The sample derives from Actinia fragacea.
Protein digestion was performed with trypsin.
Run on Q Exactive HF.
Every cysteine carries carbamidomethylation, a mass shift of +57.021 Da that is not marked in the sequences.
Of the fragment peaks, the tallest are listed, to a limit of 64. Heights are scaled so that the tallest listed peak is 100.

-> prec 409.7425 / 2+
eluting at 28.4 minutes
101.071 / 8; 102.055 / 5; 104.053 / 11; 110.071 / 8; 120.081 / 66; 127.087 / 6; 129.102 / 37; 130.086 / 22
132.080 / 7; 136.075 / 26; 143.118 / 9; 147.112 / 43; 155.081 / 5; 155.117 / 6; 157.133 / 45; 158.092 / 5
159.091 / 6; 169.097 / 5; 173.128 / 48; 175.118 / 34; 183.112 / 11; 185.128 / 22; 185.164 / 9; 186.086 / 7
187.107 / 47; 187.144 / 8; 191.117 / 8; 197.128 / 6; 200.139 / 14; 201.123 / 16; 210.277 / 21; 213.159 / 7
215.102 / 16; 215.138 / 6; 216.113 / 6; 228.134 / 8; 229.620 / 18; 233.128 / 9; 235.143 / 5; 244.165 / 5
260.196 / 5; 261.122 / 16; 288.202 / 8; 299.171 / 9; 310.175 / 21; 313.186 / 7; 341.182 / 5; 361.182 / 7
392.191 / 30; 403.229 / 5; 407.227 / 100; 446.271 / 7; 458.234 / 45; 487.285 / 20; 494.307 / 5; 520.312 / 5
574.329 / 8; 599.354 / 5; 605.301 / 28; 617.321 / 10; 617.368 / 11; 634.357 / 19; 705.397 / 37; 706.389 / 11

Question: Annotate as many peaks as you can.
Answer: 147.112 is y1; 310.175 is y2; 407.227 is y3; 520.312 is y4; 634.357 is y5; 705.397 is y6; 185.128 is b2; 299.171 is b3; 129.102 is y1-H2O; 130.086 is y1-NH3; 617.321 is y5-NH3; 157.133 is a2; 136.075 is imm Y

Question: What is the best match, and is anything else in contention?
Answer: LANIPYK
How sure: 0.99

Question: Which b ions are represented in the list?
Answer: b2 and b3.

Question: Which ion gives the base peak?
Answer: The peak at m/z 407.227 comes from y3, that is, the last 3 residues (PYK), charge 1+.

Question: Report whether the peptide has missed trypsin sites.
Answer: Missed cleavages: none.